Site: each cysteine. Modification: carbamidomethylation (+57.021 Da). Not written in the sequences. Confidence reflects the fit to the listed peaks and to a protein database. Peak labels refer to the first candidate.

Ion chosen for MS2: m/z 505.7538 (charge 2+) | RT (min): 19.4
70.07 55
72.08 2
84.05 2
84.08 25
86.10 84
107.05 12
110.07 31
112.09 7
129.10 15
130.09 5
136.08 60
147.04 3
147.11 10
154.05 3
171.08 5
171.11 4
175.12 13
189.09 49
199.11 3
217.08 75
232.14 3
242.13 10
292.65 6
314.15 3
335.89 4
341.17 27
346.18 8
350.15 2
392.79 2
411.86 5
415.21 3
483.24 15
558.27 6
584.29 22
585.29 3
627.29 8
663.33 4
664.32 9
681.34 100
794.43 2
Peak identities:
175.12	y1
232.14	y2
346.18	y3
483.24	y4
242.13	y4(2+)
584.29	y5
292.65	y5(2+)
681.34	y6
341.17	y6(2+)
794.43	y7
217.08	b2
663.33	y6-H2O
664.32	y6-NH3
189.09	a2
171.11	int PT-CO
199.11	int PT
70.07	immonium P
84.05	immonium E-H2O
86.10	immonium L/I
110.07	immonium H
112.09	immonium R-NH3
Peptide call: SEIPTHNGR (0.99)
Theoretical neutral mass: 1009.4941 Da; Bond coverage: 7 of 8; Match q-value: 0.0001; Observed mass: 1009.493 Da

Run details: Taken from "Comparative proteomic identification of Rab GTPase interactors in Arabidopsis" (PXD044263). Source organism: Arabidopsis thaliana. Recorded for this sample: strain: Col-0; material: roots; treatment: naphthyl acetic acid; dose: 5 µM; time: 3 days after treatment (17 days growth); medium: 0.3x Murashige and Skoog, 1% sucrose, liquid; extract: anti-GFP co-immunoprecipitation of crosslinked microsomes. Digested with trypsin. For these measurements the instrument was Q Exactive.